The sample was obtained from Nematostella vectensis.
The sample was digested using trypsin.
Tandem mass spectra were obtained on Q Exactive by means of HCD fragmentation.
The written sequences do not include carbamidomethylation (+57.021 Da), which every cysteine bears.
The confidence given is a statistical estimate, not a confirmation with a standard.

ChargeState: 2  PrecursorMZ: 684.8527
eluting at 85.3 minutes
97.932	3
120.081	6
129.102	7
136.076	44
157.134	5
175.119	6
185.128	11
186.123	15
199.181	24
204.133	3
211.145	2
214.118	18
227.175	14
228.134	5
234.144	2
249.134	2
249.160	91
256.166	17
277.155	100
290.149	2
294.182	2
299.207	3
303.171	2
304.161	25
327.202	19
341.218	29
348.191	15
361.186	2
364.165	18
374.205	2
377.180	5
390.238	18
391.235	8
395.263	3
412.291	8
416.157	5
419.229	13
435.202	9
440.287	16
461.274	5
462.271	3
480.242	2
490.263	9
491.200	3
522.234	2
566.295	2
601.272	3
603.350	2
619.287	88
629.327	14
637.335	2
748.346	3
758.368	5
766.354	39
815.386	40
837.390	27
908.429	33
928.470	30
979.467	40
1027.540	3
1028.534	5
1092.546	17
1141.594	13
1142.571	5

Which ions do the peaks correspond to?
| m/z | ion |
|---|---|
| 120.081 | Imm-F |
| 129.102 | y1-H2O+ |
| 136.076 | Imm-Y |
| 157.134 | IA-CO internal |
| 185.128 | IA internal |
| 186.123 | y2-H2O+ |
| 204.133 | y2+ |
| 214.118 | AAA internal |
| 249.160 | a2+ |
| 256.166 | IAA internal |
| 277.155 | b2+ |
| 290.149 | AAF internal |
| 327.202 | IAAA internal |
| 348.191 | YIA internal |
| 361.186 | AAAF internal |
| 364.165 | y3+ |
| 390.238 | b3+ |
| 416.157 | PSAC internal |
| 419.229 | YIAA internal |
| 435.202 | y4+ |
| 461.274 | b4+ |
| 522.234 | y5+ |
| 601.272 | y6-H2O+ |
| 603.350 | b6+ |
| 619.287 | y6+ |
| 748.346 | y7-H2O+ |
| 766.354 | y7+ |
| 837.390 | y8+ |
| 908.429 | y9+ |
| 979.467 | y10+ |
| 1092.546 | y11+ |

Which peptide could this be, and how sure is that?
IYIAAAFPSACGK (99%)

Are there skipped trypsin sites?
No, none.